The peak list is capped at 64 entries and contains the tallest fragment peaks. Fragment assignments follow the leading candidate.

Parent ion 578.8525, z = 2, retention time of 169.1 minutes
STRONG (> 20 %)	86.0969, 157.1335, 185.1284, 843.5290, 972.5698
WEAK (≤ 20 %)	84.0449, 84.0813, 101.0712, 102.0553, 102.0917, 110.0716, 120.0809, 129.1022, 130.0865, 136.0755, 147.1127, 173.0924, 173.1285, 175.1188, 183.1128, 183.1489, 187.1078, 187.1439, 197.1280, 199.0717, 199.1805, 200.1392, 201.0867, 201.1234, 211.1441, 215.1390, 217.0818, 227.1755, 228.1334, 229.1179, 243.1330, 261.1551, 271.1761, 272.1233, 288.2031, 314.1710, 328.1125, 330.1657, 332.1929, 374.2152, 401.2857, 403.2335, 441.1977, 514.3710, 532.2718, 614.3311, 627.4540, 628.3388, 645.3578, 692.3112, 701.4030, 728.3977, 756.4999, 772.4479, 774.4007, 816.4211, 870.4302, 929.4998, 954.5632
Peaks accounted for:
- y1, 175.1188
- y2, 288.2031
- y3, 401.2857
- y4, 514.3710
- y5, 627.4540
- y6, 756.4999
- y7, 843.5290
- y8, 972.5698
- b2, 185.1284
- b3, 314.1710
- y2-NH3, 271.1761
- y8-H2O, 954.5632
- a2, 157.1335
- internal ES-H2O, 199.0717
- internal LL-CO, 199.1805
- internal LE-CO, 215.1390
- internal ES, 217.0818
- internal LL, 227.1755
- internal LE, 243.1330
- internal LES, 330.1657
- imm E-H2O, 84.0449
- imm L/I, 86.0969
- imm E, 102.0553
Candidates, best first:
#1 ALESELLLLR (very strong)
Monoisotopic mass: 1155.6863 Da | Bonds covered: 8 of 9 | Organism: Danio rerio | Residues whose order the peaks leave open: A1-L2
Looks chimeric with: LPGTIYTAAAEIEAAGGK (3+, m/z 578.31): y1 147.1127, b2 211.1441, y3 261.1551, y4 332.1929, y6 532.2718, b6 645.3578, y8 774.4007

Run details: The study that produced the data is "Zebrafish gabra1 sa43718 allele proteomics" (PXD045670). This one is from Danio rerio. Sample details: material: whole brain homogenate. Protease: trypsin. The mass spectrometer used for acquisition was Q Exactive.